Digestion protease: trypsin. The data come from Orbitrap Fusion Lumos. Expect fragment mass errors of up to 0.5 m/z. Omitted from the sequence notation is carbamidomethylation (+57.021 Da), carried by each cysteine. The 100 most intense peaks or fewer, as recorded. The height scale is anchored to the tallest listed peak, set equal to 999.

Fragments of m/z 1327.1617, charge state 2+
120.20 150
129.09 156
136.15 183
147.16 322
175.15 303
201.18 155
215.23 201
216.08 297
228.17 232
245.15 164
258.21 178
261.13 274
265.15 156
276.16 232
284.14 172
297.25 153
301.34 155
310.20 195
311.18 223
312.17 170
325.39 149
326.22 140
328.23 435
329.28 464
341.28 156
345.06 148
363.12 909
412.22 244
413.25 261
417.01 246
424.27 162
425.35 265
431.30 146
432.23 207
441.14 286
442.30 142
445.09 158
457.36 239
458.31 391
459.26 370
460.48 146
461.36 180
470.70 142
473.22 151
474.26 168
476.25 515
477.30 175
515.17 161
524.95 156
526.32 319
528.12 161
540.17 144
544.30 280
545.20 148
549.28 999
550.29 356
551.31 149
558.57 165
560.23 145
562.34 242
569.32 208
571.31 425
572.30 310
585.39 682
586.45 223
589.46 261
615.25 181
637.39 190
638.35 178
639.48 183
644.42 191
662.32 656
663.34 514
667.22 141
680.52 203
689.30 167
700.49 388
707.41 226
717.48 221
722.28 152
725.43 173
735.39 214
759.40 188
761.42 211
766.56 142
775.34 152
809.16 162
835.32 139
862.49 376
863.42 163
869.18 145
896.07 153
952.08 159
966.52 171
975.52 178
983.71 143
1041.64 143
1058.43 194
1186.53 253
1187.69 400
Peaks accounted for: 129.09 y1-H2O, 136.15 imm(Y), 147.16 y1, 261.13 b2, 276.16 y2, 363.12 y3, 458.31 b4-H2O, 476.25 b4, 477.30 b4 isotope, 549.28 y4, 550.29 y4 isotope, 571.31 b5-H2O, 589.46 b5, 662.32 y5, 735.39 b6-NH3, 761.42 y6, 862.49 y7, 863.42 y7 isotope, 975.52 y8, 1186.53 y10
Top candidate: FLNTLYTM(ox)GPSPEPNITVLWSEK
Est. probability: 99%
Mods: oxidation on M8
Matched intensity: 30%
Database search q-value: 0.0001
Observed mass: 2652.309 Da
Residues the ladder does not order: F1-L2, N3-T4, Y6-E13, P14-N15